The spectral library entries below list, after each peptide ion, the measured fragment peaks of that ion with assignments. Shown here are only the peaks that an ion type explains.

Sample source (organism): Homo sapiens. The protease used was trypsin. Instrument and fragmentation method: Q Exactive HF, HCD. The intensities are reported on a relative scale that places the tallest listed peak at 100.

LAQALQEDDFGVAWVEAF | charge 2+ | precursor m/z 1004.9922
159.092 100 immonium W
166.086 35 y1
201.087 10 internal EA
201.123 25 internal VE-CO
228.135 9 internal GVA
229.118 36 internal VE
237.123 14 y2
258.125 19 internal AW
258.160 10 internal WV-CO
286.156 12 internal WV
300.155 14 internal VEA
313.189 20 b3
384.226 13 b4
415.199 13 internal WVE
486.240 13 internal AWVE
497.311 11 b5
984.456 15 b9
1131.547 11 b10
1188.550 34 b11
1287.638 17 b12
1340.675 9 b13-H2O
1341.653 11 b13-NH3
1358.663 32 b13
Match probability: 99%

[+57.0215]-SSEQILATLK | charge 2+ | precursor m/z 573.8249
84.045 18 immonium E-H2O
84.081 15 immonium K-NH3
86.097 100 immonium L/I
101.071 12 immonium Q
102.055 21 immonium E
117.066 29 a1
129.102 27 y1-H2O
130.086 9 y1-NH3
147.113 17 y1
157.133 13 internal LA-CO
185.128 8 internal LA
214.082 12 b2-H2O
232.092 8 b2
260.197 8 y2
361.247 11 y3
432.281 16 y4
489.196 9 b4
545.367 16 y5
658.446 17 y6
769.479 7 y7-NH3
786.511 15 y7
915.557 16 y8
1002.580 10 y9
Match probability: 85%